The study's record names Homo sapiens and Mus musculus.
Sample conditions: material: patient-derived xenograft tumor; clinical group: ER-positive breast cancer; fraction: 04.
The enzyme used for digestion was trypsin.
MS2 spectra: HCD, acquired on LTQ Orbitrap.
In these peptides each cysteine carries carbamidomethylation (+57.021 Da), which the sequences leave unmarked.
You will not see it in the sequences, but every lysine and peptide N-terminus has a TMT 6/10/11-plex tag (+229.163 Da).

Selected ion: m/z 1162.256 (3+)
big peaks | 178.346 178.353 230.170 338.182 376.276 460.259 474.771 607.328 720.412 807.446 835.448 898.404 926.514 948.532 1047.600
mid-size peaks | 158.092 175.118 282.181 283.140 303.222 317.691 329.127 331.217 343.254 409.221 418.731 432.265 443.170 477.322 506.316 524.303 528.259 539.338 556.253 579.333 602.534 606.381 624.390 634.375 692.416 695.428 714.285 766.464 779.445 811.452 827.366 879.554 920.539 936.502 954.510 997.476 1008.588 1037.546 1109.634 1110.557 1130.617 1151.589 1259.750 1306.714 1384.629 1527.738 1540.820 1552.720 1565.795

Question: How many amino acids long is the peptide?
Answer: Its length is 30 residues.

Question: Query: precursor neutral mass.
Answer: Computed: 3483.746 Da. Method: (m/z − 1.00728) × 3.

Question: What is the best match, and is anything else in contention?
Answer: LYQSNLVLVSAINGACPAGGCLVALTCDYR
Confidence: very high

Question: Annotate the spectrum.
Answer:
ion	m/z
y1-NH3	158.09
y1	175.12
intact tag	230.17
int(PAGG)	283.14
int(ACP)	329.13
y2	338.18
b1	343.25
int(PAGGC)	443.17
b2	506.32
int(PAGGCL)	556.25
a3	606.38
b3	634.38
y5	714.29
y6	827.37
b5	835.45
y7	898.40
a6	920.54
b6	948.53
y8	997.48
b7	1047.60
y9	1110.56
b9	1259.75
y12	1384.63
y14	1552.72